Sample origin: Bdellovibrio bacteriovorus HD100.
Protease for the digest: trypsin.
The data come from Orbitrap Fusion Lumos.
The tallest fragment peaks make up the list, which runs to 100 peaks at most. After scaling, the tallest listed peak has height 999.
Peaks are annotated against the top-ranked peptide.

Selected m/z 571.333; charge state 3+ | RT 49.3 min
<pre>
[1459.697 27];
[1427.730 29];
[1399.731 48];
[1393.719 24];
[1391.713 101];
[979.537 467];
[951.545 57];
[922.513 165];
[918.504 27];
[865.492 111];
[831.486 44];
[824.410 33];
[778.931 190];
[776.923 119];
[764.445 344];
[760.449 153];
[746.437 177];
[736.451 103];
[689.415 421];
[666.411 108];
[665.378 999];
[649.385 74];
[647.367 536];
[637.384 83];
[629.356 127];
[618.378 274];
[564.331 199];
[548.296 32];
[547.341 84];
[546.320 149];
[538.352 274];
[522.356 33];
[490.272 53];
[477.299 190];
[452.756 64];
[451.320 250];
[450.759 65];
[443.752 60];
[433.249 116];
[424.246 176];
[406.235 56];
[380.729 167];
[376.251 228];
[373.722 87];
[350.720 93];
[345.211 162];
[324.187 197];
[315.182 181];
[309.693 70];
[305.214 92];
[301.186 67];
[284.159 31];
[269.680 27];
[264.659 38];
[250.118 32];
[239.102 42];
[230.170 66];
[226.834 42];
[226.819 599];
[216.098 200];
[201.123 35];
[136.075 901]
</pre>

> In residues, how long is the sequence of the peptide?
12 amino acid residues.

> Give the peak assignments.
y_1 451.320, y_2 538.352, y_2^2 269.680, y_3 666.411, b_2 547.341, b_3 618.378, b_4 689.415, b_5 760.449, b_6 831.486, y_3-NH3 649.385, tag ion 305.214

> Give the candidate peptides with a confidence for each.
1) [TMTpro]-EIAAAASGAQSK[TMTpro] (99%)

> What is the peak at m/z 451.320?
The signal at m/z 451.320 is annotated y_1: the last residue (K), charge 1+.

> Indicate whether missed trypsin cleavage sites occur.
Missed cleavages: none.